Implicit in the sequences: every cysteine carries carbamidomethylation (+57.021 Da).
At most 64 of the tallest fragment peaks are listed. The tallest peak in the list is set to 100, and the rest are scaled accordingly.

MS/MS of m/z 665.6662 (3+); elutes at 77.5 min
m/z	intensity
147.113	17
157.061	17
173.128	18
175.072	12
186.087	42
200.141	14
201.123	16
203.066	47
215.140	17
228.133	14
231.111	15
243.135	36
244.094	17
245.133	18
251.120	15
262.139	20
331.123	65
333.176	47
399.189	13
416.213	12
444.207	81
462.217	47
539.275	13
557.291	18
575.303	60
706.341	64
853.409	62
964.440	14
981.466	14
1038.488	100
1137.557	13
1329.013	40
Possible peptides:
- SDQLLEATVGQFMIEADK [near certain]
Modified residues: none; Calculated mass: 1993.9667 Da; Share of listed intensity explained: 87%; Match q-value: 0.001; Protein: Cyclic di-AMP receptor B (darB, O31698); Species: Bacillus subtilis; Peptide ends: one end was not made by the enzyme; Order not fixed by the main ion series: S1-D2, E6-T8
Interpreted peaks: 147.113: y1; 173.128: int. TV-CO; 175.072: a2; 186.087: int. GQ; 201.123: int. TV; 203.066: b2; 215.140: int. LE-CO; 243.135: int. LE; 244.094: int. DQ; 245.133: int. MI; 262.139: y2; 331.123: b3; 333.176: y3; 416.213: a4; 444.207: b4; 462.217: y4; 539.275: b5-H2O; 557.291: b5; 575.303: y5; 706.341: y6; 853.409: y7; 964.440: y8-NH3; 981.466: y8; 1038.488: y9; 1137.557: y10

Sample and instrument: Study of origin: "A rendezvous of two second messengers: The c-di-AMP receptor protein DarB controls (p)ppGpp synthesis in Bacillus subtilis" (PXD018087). The sample comes from Bacillus subtilis subsp. subtilis str. 168. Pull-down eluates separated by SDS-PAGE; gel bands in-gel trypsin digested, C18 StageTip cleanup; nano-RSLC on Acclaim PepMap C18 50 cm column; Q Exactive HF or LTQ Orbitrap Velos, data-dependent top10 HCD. Digested with trypsin. Which fragmentation method? HCD.